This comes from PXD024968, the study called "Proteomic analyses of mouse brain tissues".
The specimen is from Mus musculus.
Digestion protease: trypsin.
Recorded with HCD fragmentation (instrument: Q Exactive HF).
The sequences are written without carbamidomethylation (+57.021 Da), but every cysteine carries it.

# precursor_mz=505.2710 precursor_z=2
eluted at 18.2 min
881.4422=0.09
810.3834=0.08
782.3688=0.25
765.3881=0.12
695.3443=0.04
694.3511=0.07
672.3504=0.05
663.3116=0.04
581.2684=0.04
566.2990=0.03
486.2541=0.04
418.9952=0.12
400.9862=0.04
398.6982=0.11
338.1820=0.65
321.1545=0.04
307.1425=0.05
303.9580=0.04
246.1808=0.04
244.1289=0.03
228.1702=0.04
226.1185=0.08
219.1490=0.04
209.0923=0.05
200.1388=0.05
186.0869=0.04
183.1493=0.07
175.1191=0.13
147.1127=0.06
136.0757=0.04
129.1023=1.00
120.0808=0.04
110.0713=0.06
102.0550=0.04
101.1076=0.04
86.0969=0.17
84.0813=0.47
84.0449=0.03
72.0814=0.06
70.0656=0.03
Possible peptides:
#1 KVSEIDYR (0.99)
Formula: C44H72N12O15 | Monoisotopic mass: 1008.5240 Da | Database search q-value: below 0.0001 | Measured neutral mass: 1008.527 Da | Residues the ladder does not order: I5-D6
Fragment matches:
y1 +R	175.1191
y2 +Y	338.1820
y4 +ID	566.2990
y5 +E	695.3443
y6 +S	782.3688
y7 +V	881.4422
b2 +KV	228.1702
b6	672.3504
y2-17	321.1545
a1	101.1076
Imm-V	72.0814
Imm-E-18	84.0449
Imm-K-17	84.0813
Imm-L/I	86.0969
Imm-E	102.0550
Imm-Y	136.0757